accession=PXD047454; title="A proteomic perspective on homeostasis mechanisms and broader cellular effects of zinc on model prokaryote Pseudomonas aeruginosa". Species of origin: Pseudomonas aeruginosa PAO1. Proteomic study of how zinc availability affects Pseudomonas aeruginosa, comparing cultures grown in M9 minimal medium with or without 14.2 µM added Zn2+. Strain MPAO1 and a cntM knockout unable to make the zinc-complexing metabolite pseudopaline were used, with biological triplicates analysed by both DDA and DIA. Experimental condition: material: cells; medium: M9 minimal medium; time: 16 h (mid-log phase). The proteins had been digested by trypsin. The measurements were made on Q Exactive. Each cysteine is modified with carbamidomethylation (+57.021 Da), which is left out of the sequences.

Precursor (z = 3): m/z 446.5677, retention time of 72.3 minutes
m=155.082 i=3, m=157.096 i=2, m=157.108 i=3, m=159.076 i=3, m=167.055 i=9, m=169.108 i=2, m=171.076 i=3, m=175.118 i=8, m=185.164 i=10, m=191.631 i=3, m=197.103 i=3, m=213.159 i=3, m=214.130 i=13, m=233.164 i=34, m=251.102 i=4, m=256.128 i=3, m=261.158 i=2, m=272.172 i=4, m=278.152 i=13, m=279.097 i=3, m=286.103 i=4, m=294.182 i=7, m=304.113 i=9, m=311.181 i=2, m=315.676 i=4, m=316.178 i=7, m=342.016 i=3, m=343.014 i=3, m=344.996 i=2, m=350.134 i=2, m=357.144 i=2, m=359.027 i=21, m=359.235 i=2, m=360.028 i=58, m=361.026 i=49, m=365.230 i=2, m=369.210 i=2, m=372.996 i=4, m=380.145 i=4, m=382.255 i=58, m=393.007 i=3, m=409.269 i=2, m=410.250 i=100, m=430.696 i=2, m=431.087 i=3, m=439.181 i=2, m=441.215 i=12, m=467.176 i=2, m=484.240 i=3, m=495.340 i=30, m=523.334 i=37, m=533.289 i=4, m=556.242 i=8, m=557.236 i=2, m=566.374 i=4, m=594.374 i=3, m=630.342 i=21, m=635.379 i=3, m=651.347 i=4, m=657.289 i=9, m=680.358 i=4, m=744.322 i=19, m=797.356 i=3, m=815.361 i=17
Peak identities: 278.152 -> y2 +MK, 441.215 -> y3 +Y, 556.242 -> y4 +D, 657.289 -> y5 +T, 744.322 -> y6 +S, 815.361 -> y7 +A, 214.130 -> b2 +RG, 311.181 -> b3 +P, 410.250 -> b4 +V, 523.334 -> b5 +I, 594.374 -> b6 +A, 797.356 -> y7-H2O, 197.103 -> b2-NH3, 382.255 -> a4, 495.340 -> a5, 566.374 -> a6, 286.103 -> internal STD-H2O, 304.113 -> internal STD, 380.145 -> internal TDY, 467.176 -> internal STDY
Call: RGPVIASTDYMK
Estimated confidence: 0.99
Modified residues: none
Molecular formula: C58H96N16O18S
Theoretical neutral mass: 1336.6809 Da
Error: +0.3 ppm
Explained intensity: 52%
Bonds covered: 9 of 11
Protein's organism: Pseudomonas aeruginosa
Residues whose order the peaks leave open: R1-G2, M11-K12